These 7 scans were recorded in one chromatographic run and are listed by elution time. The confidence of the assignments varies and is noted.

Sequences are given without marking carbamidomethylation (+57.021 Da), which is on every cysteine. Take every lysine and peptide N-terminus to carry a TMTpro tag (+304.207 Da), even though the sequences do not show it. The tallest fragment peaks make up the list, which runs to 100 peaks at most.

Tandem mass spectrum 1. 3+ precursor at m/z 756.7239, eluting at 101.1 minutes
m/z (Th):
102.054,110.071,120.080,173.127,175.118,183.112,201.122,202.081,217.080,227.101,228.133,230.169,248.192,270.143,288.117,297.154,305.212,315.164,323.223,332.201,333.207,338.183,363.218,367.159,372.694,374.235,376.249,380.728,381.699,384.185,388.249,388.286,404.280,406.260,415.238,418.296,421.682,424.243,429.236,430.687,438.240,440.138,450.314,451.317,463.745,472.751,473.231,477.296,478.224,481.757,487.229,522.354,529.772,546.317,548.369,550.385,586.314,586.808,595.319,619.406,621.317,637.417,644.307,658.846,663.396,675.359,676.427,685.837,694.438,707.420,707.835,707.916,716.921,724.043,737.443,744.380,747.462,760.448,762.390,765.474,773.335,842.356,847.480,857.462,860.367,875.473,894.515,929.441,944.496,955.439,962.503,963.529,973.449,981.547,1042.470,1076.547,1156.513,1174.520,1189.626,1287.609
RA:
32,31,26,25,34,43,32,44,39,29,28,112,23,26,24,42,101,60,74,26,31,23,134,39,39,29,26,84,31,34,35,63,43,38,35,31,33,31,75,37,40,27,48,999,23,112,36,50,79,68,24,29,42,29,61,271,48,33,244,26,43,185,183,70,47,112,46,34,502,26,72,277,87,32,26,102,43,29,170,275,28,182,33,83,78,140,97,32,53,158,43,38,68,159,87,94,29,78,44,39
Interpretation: TAS[Phospho]ESISNLSEAGSVK [98%]
Modifications: phosphorylation on S3
Formula: C80[13C]14H161N20[15N]4O37P
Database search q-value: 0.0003
Observed mass: 2267.150 Da
Ions assigned:
- E immonium, 102.054
- int(SI-CO), 173.127
- int(SI-H2O), 183.112
- int(SI), 201.122
- int(SN), 202.081
- int(ES), 217.080
- int(NL), 228.133
- int(SEA), 288.117
- int(ISN-H2O), 297.154
- cleaved tag, 305.212
- int(ISN), 315.164
- y5-H2O++, 374.235
- b1, 406.260
- y1, 451.317
- b2, 477.296
- b3-H3PO4, 546.317
- y2, 550.385
- y3-H2O, 619.406
- y3, 637.417
- b4-H3PO4, 675.359
- y4-H2O, 676.427
- y4, 694.438
- y5-H2O, 747.462
- b5-H3PO4, 762.390
- y5, 765.474
- b4, 773.335
- b5-H2O, 842.356
- b5, 860.367
- b6-H3PO4, 875.473
- y6, 894.515
- b6-H2O, 955.439
- b7-H3PO4, 962.503
- y7-H2O, 963.529
- b6, 973.449
- y7, 981.547
- b7-H2O, 1042.470
- b8-H3PO4, 1076.547
- b8-H2O, 1156.513
- b8, 1174.520
- b9-H3PO4, 1189.626
- b9, 1287.609

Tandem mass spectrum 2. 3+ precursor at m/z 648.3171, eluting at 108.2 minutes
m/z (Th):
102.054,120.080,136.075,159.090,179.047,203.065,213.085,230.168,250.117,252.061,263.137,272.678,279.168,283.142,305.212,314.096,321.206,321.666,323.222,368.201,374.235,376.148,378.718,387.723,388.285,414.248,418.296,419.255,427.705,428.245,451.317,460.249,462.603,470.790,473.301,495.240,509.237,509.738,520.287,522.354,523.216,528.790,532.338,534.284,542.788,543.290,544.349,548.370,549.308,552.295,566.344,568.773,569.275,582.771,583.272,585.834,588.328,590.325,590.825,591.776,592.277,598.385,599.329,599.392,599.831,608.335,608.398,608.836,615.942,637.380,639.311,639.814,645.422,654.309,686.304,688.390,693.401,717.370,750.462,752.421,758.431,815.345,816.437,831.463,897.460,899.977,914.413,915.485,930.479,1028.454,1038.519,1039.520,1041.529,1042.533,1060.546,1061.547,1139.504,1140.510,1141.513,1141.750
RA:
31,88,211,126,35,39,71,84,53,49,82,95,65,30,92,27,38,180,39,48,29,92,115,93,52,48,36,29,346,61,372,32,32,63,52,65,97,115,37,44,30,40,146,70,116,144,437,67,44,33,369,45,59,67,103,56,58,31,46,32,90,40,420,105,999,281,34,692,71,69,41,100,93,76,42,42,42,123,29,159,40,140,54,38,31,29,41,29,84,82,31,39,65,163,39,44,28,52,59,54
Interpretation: S[Phospho]VDEVNYWDK [95%]
Modifications: phosphorylation on S1
Formula: C72[13C]14H130N15[15N]4O29P
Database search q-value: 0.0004
Observed mass: 1941.929 Da
Ions assigned:
- E immonium, 102.054
- Y immonium, 136.075
- W immonium, 159.090
- cleaved tag, 305.212
- y3-NH3++, 368.201
- y1, 451.317
- b2-H3PO4, 473.301
- y2, 566.344
- b3-H3PO4, 588.328
- b3, 686.304
- b4-H3PO4, 717.370
- y3, 752.421
- b4, 815.345
- b5-H3PO4, 816.437
- b5, 914.413
- y4, 915.485
- b6-H3PO4, 930.479
- b6, 1028.454

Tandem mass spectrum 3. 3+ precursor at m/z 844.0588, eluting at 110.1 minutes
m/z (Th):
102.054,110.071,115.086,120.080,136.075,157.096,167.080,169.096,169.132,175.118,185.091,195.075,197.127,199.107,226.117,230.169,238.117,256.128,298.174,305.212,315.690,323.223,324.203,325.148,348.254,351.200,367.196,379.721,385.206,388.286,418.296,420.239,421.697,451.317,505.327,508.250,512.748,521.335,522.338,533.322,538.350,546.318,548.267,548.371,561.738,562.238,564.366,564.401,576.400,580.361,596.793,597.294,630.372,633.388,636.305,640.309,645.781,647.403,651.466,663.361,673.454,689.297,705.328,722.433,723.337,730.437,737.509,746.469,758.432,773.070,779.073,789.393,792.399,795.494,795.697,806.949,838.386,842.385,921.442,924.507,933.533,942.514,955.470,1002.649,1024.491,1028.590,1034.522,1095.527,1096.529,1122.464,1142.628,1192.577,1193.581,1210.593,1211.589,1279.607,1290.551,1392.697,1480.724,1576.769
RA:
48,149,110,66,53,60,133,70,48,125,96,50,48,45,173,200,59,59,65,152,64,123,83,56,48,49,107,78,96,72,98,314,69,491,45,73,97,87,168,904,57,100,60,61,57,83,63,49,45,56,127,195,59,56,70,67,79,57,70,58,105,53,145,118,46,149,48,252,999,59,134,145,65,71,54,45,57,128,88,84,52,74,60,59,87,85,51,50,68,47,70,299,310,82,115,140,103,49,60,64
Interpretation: DLPQPSLSPAS[Phospho]LHS[Phospho]QGFER [99%]
Modifications: phosphorylation on S11 and phosphorylation on S14
Formula: C98[13C]7H167N27[15N]2O39P2
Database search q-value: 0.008
Observed mass: 2529.155 Da
Ions assigned:
- E immonium, 102.054
- H immonium, 110.071
- F immonium, 120.080
- y1, 175.118
- y3++, 226.117
- int(SPA-H2O), 238.117
- int(SPA), 256.128
- int(PSL), 298.174
- cleaved tag, 305.212
- int(PSLS), 385.206
- b1, 420.239
- y7-H3PO4++, 421.697
- a2, 505.327
- y4, 508.250
- b2, 533.322
- y9-H3PO4++, 561.738
- b3, 630.372
- y5, 636.305
- y11-H3PO4++, 645.781
- y12-H3PO4++, 689.297
- y6-H3PO4, 705.328
- a4, 730.437
- b4, 758.432
- p-NH3+++, 838.386
- y7-H3PO4, 842.385
- b6-H2O, 924.507
- b6, 942.514
- y8-H3PO4, 955.470
- y9-H3PO4, 1122.464
- b8, 1142.628
- y11-H3PO4, 1290.551

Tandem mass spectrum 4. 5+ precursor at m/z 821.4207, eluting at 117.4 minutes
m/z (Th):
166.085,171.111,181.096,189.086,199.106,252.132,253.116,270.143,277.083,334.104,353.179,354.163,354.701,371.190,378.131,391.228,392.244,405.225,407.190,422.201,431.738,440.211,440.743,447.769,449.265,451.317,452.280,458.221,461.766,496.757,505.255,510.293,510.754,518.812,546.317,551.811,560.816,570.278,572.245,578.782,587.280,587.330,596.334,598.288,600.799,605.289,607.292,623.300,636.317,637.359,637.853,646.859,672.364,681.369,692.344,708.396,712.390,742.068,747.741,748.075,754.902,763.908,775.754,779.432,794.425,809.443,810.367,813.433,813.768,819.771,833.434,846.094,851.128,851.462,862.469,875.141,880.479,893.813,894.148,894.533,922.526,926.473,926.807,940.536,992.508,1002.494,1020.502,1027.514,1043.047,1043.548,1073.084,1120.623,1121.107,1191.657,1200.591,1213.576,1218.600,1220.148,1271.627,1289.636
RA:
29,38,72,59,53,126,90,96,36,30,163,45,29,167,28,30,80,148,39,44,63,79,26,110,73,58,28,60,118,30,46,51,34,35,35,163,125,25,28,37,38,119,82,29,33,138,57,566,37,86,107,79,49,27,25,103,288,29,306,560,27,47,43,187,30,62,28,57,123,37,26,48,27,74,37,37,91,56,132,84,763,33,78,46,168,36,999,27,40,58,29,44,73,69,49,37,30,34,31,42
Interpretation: FGQAATM[Oxidation]EGIGAIGGT[Phospho]PPAFNRPAPGAEFAPNKR [75%] or anything else [25%]
Observed mass: 4102.067 Da
Ions assigned:
- b1, 452.280
- y6++, 518.812
- b3, 637.359
- b4, 708.396
- y18+++, 747.741
- y18+++ 13C, 748.075
- b5, 779.432
- y21+++, 846.094
- b6-H2O, 862.469
- b6, 880.479
- y24+++, 926.473
- y24+++ 13C, 926.807
- b7, 1027.514
- y18++, 1121.107
- b9, 1213.576

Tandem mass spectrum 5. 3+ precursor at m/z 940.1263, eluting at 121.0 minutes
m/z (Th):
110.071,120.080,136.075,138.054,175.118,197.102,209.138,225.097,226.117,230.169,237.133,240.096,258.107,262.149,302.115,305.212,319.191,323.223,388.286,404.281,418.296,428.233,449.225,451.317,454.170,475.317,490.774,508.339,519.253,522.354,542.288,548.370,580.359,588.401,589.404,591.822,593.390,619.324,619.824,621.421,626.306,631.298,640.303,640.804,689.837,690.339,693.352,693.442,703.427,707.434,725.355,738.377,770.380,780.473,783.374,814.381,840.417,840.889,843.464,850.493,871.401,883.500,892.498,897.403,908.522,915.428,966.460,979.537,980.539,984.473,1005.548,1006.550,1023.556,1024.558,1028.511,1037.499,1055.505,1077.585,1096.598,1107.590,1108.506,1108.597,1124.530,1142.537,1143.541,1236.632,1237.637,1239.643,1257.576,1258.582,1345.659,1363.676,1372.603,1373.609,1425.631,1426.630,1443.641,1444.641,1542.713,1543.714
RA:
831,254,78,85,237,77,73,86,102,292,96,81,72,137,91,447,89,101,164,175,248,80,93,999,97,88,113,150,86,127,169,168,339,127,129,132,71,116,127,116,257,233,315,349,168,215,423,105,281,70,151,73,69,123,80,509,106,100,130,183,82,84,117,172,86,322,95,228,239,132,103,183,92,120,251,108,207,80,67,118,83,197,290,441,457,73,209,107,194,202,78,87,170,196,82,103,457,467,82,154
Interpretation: VALDFEQEM[Oxidation]ATAAS[Phospho]SSSLEK [35%] or VALDFEQEM[Oxidation]ATAASS[Phospho]SSLEK [25%] or VALDFEQEM[Oxidation]ATAASSS[Phospho]SLEK [25%] or VALDFEQEM[Oxidation]AT[Phospho]AASSSSLEK [5%]
Observed mass: 2817.357 Da
Ions assigned for the first candidate:
- F immonium, 120.080
- cleaved tag, 305.212
- b1, 404.281
- y1, 451.317
- b2, 475.317
- y2, 580.359
- b3, 588.401
- y3, 693.442
- b4, 703.427
- y4, 780.473
- b5, 850.493
- b6, 979.537
- b6 13C, 980.539
- y7-H3PO4, 1023.556
- b7, 1107.590
- b8, 1236.632

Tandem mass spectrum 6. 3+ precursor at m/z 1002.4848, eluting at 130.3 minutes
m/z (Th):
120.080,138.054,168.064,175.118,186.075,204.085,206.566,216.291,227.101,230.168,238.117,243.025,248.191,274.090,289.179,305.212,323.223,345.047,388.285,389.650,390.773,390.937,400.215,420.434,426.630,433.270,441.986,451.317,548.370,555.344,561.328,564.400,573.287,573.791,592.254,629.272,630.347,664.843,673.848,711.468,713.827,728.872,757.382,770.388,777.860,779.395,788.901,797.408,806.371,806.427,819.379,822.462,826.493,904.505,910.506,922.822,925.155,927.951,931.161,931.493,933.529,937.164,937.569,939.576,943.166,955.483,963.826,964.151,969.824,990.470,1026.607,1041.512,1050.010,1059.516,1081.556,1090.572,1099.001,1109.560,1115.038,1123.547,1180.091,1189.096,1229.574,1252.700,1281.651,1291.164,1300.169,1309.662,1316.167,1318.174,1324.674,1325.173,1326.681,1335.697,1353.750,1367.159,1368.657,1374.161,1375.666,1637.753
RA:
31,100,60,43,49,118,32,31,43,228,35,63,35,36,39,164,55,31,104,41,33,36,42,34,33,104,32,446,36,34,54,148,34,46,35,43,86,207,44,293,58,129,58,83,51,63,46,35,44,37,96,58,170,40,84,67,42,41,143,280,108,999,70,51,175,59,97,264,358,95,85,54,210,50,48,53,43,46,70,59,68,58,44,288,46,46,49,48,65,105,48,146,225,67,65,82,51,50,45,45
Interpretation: QQS[Phospho]TGSDRLS[Phospho]QTPESLDFLK [75%] or QQSTGS[Phospho]DRLS[Phospho]QTPESLDFLK [15%]
Observed mass: 3004.433 Da
Ions assigned for the first candidate:
- F immonium, 120.080
- cleaved tag, 305.212
- b1, 433.270
- y1, 451.317
- b2, 561.328
- y2, 564.400
- b8-H3PO4++, 573.791
- b3-H3PO4, 630.347
- y3, 711.468
- b10-H3PO4++, 713.827
- b11-H3PO4++, 777.860
- y4, 826.493
- y13-H3PO4++, 910.506
- y5, 939.576
- p-H3PO4+++, 969.824
- b7-H3PO4, 990.470
- y6, 1026.607
- y17-H3PO4++, 1090.572
- b17-H3PO4++, 1099.001
- y8, 1252.700
- y9, 1353.750

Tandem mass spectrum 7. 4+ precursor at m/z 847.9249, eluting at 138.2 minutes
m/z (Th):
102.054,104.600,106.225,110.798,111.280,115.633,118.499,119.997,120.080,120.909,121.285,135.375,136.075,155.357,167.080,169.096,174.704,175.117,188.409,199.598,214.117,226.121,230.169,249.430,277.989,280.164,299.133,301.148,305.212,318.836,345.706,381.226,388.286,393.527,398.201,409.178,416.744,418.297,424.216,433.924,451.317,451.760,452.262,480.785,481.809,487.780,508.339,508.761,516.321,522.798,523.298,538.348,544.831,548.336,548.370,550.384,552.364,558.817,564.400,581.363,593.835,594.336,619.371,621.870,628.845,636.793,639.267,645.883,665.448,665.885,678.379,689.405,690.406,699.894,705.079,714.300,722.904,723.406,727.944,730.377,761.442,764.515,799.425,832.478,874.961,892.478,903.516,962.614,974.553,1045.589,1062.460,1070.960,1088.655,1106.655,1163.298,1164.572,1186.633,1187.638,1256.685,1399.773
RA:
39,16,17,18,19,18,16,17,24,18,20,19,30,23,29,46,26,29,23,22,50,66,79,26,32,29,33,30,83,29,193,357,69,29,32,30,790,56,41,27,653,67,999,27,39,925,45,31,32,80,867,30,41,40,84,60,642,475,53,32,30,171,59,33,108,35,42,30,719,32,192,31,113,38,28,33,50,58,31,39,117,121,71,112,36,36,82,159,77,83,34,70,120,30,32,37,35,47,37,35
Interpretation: ATAAAAAAAAAAS[Phospho]VASASSSSTAGS[Phospho]PTVLTK [70%] or ATAAAAAAAAAASVASASSSS[Phospho]TAGS[Phospho]PTVLTK [5%] or ATAAAAAAAAAASVASAS[Phospho]SSSTAGS[Phospho]PTVLTK [5%] or ATAAAAAAAAAASVASASSS[Phospho]STAGS[Phospho]PTVLTK [5%] or anything else [15%]
Observed mass: 3387.670 Da
Ions assigned for the first candidate:
- int(AAA), 214.117
- cleaved tag, 305.212
- y1, 451.317
- y6++, 481.809
- y7-H3PO4++, 516.321
- y8-H3PO4++, 544.831
- b3, 548.336
- y2, 552.364
- b4, 619.371
- y3, 665.448
- b5, 690.406
- b6, 761.442
- y4, 764.515
- b7, 832.478
- b8, 903.516
- y6, 962.614
- b9, 974.553
- b10, 1045.589
- y8-H3PO4, 1088.655
- y8, 1186.633
- y8 13C, 1187.638
- b13-H3PO4, 1256.685

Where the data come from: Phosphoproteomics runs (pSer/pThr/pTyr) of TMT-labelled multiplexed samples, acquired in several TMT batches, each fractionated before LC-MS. Conditions of this sample: fraction: 6. Protease used: trypsin. The peptide ions were fragmented by HCD.